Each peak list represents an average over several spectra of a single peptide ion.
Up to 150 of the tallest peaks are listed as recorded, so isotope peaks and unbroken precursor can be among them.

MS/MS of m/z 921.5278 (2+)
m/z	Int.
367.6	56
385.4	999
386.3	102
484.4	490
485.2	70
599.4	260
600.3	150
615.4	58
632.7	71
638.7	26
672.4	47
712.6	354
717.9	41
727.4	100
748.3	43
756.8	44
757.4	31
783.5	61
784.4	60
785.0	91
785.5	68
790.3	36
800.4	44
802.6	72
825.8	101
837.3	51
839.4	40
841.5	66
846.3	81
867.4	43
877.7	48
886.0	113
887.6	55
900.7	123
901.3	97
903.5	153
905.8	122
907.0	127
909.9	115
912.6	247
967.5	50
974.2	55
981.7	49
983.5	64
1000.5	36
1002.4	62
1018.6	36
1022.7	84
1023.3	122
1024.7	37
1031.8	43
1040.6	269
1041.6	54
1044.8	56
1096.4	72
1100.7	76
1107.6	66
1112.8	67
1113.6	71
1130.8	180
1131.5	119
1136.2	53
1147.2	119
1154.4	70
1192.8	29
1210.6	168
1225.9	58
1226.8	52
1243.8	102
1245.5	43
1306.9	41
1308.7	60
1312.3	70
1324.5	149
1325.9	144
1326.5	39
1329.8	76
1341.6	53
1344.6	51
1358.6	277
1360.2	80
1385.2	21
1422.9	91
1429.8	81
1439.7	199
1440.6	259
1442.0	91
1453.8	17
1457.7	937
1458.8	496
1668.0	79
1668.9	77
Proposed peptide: IYLQNGIQSIIDVPIR
Confidence: 0.99
Runners-up: none
Elemental formula: C84H140N22O24 | Explained intensity: 57% | Protein's organism: Schizosaccharomyces pombe | Order not fixed by the main ion series: I1-Y2, Q4-N5, G6-I7, Q8-S9, P14-I15
Assignments: y3 (385.4) | y3+i (386.3) | y4 (484.4) | y4+i (485.2) | y5 (599.4) | b5-NH3 (615.4) | b6-NH3 (672.4) | y6 (712.6) | y13(2+) (727.4) | y14(2+) (783.5) | b7-NH3 (785.5) | b7 (802.6) | y7 (825.8) | b9-NH3 (1000.5) | y9-H2O (1022.7) | y9 (1040.6) | y9+i (1041.6) | b10-H2O (1112.8) | b10-NH3 (1113.6) | b10 (1130.8) | y11-H2O (1192.8) | y11 (1210.6) | b11 (1243.8) | y12-H2O (1306.9) | b12-NH3 (1341.6) | b12 (1358.6) | a13 (1429.8) | b13-H2O (1439.7) | b13 (1457.7) | b13+i (1458.8) | b15 (1668.0) | b15+i (1668.9)

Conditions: Source species: Schizosaccharomyces pombe. Peptides were fragmented with CID. Low-resolution MS/MS; allow 0.5 m/z on fragment masses.